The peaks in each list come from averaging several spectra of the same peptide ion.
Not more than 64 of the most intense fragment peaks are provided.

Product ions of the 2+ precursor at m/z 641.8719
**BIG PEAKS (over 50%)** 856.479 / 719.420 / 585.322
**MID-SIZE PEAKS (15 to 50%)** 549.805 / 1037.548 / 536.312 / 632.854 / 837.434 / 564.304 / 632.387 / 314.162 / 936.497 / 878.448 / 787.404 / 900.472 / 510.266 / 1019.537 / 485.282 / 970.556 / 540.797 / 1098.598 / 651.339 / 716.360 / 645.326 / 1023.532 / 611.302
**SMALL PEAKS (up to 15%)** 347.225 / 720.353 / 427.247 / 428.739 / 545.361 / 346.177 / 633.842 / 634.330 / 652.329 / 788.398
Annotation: 314.162: b3; 347.225: y3; 427.247: b4; 428.739: y8 2+; 485.282: y9 2+; 510.266: b10-H2O 2+; 536.312: a5; 540.797: y10-H2O 2+; 545.361: y5; 549.805: y10 2+; 564.304: b5; 585.322: y11 2+; 632.387: y6; 632.854: parent-H2O 2+; 651.339: b6; 719.420: y7; 720.353: b7-H2O; 837.434: b8; 856.479: y8; 936.497: b9; 1019.537: b10-H2O; 1037.548: b10; 1098.598: y10
Candidate peptides:
1. IAELHSSVVTVK - 0.99
Modifications: none
Monoisotopic mass: 1281.7293 Da
Order taken from the database: V11-K12

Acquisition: Biological source: Zea mays. Spectra were acquired by CID fragmentation.